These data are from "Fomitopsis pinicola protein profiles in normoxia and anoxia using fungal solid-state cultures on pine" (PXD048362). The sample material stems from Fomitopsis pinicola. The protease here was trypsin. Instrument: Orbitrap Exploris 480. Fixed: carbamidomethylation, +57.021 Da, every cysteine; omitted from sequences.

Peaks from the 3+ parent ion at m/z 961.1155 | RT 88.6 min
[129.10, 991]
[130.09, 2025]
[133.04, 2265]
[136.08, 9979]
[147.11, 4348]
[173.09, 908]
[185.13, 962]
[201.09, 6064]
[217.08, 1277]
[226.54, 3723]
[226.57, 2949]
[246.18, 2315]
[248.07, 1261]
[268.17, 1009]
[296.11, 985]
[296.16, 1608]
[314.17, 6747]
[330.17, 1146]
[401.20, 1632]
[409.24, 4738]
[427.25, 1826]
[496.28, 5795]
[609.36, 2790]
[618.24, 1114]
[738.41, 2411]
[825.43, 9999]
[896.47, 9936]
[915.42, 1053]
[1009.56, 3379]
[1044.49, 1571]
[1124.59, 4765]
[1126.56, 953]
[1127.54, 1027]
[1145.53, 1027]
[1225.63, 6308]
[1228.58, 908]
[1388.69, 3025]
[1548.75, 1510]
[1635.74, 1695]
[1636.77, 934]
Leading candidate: Q(+0.98)AILSETGGGETTSCYTDLASELSYVK
Reliability: very strong, 98%
Other contenders: none in contention
Elemental formula: C122H193N29O49S; Calculated mass: 2880.3223 Da; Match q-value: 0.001; Source protein: cellulase (FOMPIDRAFT_100175, S8EE09); Protein positions: 263-289; Precursor neutral mass: 2880.325 Da; Order not shown by the fragments: Q1-A2, S5-E11, S14-C15
Labelled peaks:
m/z 147.11: y1
m/z 246.18: y2
m/z 409.24: y3
m/z 496.28: y4
m/z 609.36: y5
m/z 738.41: y6
m/z 825.43: y7
m/z 896.47: y8
m/z 1009.56: y9
m/z 1124.59: y10
m/z 1225.63: y11
m/z 1388.69: y12
m/z 1635.74: y14
m/z 201.09: b2
m/z 314.17: b3
m/z 427.25: b4
m/z 1044.49: b11
m/z 1145.53: b12
m/z 129.10: y1-H2O
m/z 130.09: y1-NH3
m/z 296.16: b3-H2O
m/z 173.09: a2
m/z 185.13: AI internal
m/z 217.08: SE internal
m/z 248.07: SC internal
m/z 330.17: LSE internal
m/z 401.20: TDLA internal
m/z 133.04: Imm-C(cam)
m/z 136.08: Imm-Y